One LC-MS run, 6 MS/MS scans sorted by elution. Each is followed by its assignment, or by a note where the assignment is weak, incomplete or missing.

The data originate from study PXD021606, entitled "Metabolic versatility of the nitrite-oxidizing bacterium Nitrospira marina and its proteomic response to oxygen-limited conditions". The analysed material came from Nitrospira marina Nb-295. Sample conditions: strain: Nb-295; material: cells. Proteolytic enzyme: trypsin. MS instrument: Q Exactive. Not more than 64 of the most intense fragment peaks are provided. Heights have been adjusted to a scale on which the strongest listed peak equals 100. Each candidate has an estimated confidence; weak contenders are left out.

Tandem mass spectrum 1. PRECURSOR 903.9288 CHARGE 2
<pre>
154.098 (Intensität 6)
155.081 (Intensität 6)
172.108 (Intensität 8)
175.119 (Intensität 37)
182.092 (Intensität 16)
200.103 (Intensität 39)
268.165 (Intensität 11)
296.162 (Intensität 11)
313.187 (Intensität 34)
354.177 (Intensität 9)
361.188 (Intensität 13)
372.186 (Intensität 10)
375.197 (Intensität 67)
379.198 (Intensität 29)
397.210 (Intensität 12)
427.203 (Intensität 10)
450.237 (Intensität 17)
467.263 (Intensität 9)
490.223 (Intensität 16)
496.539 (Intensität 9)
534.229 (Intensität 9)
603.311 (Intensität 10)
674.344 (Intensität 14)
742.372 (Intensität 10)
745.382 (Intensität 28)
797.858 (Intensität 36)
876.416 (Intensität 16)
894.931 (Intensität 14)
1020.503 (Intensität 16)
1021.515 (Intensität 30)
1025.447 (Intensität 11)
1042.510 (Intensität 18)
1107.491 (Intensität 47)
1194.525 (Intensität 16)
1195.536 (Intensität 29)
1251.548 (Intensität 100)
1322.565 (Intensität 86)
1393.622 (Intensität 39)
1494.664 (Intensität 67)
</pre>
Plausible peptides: {"QAITAAGSGC[Propionamide]MAAIDAER": "75%", "other": "25%"}
Fragment matches: y1 175.119, y3 375.197, y4 490.223, y5 603.311, y6 674.344, y7 745.382, y8 876.416, y10 1107.491, y11 1194.525, y12 1251.548, y13 1322.565, y14 1393.622, y15 1494.664, b2 200.103, b3 313.187, b2-H2O 182.092, b3-NH3 296.162, b4-NH3 397.210, b5-H2O 467.263, a2 172.108, parent-H2O^2 894.931

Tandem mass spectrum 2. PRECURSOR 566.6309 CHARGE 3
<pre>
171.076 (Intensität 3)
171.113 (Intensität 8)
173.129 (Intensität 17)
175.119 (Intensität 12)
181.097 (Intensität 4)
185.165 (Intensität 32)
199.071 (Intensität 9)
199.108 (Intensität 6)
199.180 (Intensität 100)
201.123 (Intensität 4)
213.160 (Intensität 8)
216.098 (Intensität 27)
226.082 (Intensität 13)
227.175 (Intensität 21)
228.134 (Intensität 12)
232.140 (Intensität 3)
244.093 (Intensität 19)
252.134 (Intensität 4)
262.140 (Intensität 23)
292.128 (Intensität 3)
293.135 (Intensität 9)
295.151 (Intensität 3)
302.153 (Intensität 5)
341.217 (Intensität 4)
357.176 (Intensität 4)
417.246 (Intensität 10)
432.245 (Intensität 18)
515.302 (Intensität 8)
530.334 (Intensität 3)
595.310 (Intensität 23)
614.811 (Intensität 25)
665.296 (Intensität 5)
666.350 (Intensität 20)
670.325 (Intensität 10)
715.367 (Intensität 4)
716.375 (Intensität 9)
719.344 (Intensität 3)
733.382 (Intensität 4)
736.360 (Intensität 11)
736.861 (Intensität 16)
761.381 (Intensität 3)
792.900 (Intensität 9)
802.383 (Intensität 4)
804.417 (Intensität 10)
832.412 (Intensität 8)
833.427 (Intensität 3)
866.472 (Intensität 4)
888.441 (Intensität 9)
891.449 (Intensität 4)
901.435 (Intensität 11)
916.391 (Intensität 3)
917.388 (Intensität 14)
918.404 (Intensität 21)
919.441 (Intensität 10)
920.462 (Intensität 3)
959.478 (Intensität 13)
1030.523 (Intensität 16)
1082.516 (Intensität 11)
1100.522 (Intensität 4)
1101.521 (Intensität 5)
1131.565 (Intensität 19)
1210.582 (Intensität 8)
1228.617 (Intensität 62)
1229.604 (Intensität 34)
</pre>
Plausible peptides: unidentified

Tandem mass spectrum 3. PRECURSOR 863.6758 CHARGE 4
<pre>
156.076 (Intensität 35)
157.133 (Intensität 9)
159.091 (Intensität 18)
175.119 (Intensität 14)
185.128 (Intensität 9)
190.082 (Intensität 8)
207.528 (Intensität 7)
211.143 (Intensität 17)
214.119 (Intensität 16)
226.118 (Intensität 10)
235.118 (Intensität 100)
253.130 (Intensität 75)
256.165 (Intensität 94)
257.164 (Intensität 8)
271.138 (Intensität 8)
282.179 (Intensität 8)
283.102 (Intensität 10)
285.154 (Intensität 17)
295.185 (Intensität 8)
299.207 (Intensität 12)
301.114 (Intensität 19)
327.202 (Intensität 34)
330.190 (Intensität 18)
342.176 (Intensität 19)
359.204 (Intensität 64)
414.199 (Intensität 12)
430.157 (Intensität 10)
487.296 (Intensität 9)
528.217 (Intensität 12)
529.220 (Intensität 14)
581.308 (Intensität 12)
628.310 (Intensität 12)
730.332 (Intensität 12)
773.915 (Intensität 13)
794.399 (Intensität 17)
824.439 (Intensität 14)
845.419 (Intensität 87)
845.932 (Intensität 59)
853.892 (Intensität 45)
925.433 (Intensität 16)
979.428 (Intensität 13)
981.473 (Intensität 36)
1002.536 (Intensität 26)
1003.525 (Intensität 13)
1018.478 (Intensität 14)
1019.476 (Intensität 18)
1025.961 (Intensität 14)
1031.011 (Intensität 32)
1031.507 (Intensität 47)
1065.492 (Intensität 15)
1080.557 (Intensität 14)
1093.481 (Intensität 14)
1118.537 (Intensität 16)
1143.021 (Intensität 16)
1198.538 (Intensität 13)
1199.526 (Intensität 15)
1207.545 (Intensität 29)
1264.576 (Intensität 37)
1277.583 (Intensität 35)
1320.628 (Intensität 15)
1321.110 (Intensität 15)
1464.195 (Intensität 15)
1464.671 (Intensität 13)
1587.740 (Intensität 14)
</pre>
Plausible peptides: {"AAIAAGADGLLIEVHSNPEC[Carbamidomethyl]ALC[Carbamidomethyl]DGEESIRPSK selected as M+1": "90%"}
Fragment matches: y4 487.296, y9 1002.536, y11 1277.583, y19^2 1093.481, y20^2 1143.021, y21^2 1207.545, y23^2 1320.628, y28^3 1018.478, b3 256.165, b4 327.202, b21^2 1031.011, y21-H2O^2 1198.538, a4 299.207, int GADG 301.114, b21^2+i 1031.507

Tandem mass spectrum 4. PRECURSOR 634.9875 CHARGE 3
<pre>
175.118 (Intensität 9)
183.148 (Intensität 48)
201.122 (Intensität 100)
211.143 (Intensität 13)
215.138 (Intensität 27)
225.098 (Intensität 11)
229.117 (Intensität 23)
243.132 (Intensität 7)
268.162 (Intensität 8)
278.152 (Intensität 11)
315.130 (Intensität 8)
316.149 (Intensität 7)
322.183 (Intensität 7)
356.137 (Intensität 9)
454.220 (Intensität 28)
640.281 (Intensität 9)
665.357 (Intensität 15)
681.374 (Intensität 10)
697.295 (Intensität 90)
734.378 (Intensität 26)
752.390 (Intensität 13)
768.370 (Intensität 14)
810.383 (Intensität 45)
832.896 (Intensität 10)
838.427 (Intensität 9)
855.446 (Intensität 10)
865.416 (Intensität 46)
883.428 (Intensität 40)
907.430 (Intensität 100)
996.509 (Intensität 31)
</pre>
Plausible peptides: {"DLSLVHSMIPLGSC[Propionamide]TMK": "70%", "other": "30%"}
Fragment matches: y2 278.152, y5 640.281, y6 697.295, y7 810.383, y8 907.430, y8^2 454.220, b2 229.117, b3 316.149, b6 665.357, b7 752.390, b8 883.428, b9 996.509, b7-H2O 734.378, b8-H2O 865.416, a2 201.122, int IP-CO 183.148, int IP 211.143, int HS 225.098, int PLG 268.162, int HSM 356.137

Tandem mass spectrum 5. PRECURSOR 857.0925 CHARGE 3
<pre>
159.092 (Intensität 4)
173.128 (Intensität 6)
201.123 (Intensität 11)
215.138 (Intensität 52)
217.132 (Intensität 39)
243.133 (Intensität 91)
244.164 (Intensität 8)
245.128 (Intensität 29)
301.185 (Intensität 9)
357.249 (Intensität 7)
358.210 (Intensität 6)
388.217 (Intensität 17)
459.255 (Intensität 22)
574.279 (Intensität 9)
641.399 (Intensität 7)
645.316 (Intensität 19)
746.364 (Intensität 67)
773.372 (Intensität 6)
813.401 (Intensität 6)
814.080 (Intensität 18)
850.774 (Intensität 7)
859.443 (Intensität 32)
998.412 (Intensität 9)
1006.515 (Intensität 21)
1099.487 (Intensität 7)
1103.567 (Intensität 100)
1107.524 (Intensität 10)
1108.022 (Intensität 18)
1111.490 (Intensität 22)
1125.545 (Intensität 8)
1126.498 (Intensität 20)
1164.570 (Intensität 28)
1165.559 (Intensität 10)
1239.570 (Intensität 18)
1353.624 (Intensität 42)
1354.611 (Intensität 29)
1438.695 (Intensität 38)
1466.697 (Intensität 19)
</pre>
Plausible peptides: {"IELSSSQETEINLPFITADASGPK plus a sodium ion in place of a proton (+21.982 Da), site not determined": "90%"}
Fragment matches: y2 244.164, y3 301.185, y4 388.217, y5 459.255, y6 574.279, y7 645.316, y8 746.364, y9 859.443, y10 1006.515, y11 1103.567, y21^2 1107.524, b2 243.133, b11 1239.570, b13 1466.697, a2 215.138, a13 1438.695, int LS-CO 173.128, int LS 201.123, int PF-CO 217.132, int PF 245.128, int LPF 358.210, y21^2+i 1108.022

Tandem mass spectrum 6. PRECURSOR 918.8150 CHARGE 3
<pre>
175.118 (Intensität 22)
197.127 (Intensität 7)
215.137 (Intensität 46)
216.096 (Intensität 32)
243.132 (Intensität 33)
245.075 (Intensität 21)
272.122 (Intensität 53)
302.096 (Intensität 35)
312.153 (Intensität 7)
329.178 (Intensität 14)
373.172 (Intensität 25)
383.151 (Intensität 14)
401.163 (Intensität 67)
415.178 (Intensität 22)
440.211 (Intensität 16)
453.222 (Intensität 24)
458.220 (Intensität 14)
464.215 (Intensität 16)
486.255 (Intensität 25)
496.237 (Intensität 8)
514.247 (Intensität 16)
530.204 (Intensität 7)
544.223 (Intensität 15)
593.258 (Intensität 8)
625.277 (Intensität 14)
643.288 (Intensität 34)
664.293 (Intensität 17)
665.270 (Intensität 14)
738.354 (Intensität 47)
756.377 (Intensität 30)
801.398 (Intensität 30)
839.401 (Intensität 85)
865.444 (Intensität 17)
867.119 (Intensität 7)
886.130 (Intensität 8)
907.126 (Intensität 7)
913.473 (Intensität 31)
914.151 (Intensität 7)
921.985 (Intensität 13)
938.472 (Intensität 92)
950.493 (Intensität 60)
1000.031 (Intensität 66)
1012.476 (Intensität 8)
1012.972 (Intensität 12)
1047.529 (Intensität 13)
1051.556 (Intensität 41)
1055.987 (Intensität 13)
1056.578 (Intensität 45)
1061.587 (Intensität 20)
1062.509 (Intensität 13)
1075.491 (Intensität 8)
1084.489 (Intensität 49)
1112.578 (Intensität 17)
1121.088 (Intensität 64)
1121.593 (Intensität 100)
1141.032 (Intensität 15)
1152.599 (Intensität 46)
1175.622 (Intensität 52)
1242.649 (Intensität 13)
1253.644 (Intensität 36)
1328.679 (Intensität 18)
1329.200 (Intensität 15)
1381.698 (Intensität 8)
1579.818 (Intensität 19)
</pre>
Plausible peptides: unassigned